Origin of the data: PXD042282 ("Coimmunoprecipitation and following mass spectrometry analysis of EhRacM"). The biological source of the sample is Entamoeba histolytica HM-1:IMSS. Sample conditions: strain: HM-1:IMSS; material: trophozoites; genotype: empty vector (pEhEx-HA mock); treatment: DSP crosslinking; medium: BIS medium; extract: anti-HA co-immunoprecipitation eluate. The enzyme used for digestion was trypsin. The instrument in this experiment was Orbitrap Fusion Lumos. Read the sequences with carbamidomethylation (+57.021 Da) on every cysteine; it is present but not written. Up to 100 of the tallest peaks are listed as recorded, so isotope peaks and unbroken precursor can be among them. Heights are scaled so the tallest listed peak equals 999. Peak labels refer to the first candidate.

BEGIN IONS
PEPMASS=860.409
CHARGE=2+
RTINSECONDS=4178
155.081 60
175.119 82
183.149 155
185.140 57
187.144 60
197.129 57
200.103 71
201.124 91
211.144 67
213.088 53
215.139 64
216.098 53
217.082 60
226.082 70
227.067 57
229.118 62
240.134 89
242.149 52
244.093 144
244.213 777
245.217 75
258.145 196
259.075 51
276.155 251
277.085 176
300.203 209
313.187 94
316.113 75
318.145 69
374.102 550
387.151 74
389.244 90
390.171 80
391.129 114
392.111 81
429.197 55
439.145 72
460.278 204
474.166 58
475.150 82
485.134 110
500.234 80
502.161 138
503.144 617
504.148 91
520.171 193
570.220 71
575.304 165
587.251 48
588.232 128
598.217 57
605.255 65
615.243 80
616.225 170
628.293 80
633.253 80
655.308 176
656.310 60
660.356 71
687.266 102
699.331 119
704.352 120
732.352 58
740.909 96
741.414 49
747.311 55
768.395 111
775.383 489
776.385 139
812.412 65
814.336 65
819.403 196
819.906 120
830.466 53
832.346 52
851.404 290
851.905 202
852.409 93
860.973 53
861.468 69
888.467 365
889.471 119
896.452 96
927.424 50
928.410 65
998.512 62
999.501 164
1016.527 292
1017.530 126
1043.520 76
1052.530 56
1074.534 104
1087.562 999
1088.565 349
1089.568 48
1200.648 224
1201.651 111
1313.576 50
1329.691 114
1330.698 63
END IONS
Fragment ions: 276.155 [y2+ +EK]; 389.244 [y3+ +I]; 460.278 [y4+ +A]; 575.304 [y5+ +D]; 704.352 [y6+ +E]; 775.383 [y7+ +A]; 888.467 [y8+ +I]; 1016.527 [y9+ +Q]; 1087.562 [y10+ +A]; 1200.648 [y11+ +I]; 1329.691 [y12+ +E]; 244.093 [b2+ +QD]; 391.129 [b3+ +M(ox)]; 520.171 [b4+ +E]; 633.253 [b5+ +I]; 832.346 [b7+ +AQ]; 258.145 [y2-H2O+]; 998.512 [y9-H2O+]; 999.501 [y9-NH3+]; 226.082 [b2-H2O+]; 227.067 [b2-NH3+]; 374.102 [b3-NH3+]; 502.161 [b4-H2O+]; 503.144 [b4-NH3+]; 615.243 [b5-H2O+]; 616.225 [b5-NH3+]; 687.266 [b6-NH3+]; 814.336 [b7-H2O+]; 927.424 [b8-H2O+]; 928.410 [b8-NH3+]; 1313.576 [b12-H2O+]; 216.098 [a2+]; 851.404 [prec-H2O++]; 200.103 [int(AQ)]; 242.149 [int(QI)]; 259.075 [int(M(ox)E-H2O)]; 277.085 [int(M(ox)E)]; 313.187 [int(IAQ)]; 316.113 [int(AED)]; 387.151 [int(AEDA)]; 390.171 [int(M(ox)EI)]; 392.111 [int(DM(ox)E)]; 429.197 [int(IAED)]; 504.148 [b4-NH3+ iso1]; 776.385 [y7+ iso1]; 851.905 [prec-H2O++ iso1]; 852.409 [prec-H2O++ iso2]; 889.471 [y8+ iso1]; 1017.530 [y9+ iso1]; 1088.565 [y10+ iso1]; 1089.568 [y10+ iso2]; 1201.651 [y11+ iso1]; 1330.698 [y12+ iso1]
Candidate: QDM(ox)EIAQIAEDAIEK
Probability correct: 99%
Molecular formula: C71H118N18O29S
Monoisotopic mass: 1718.8033 Da
Intensity explained: 66%
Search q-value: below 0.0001
Observed mass: 1718.803 Da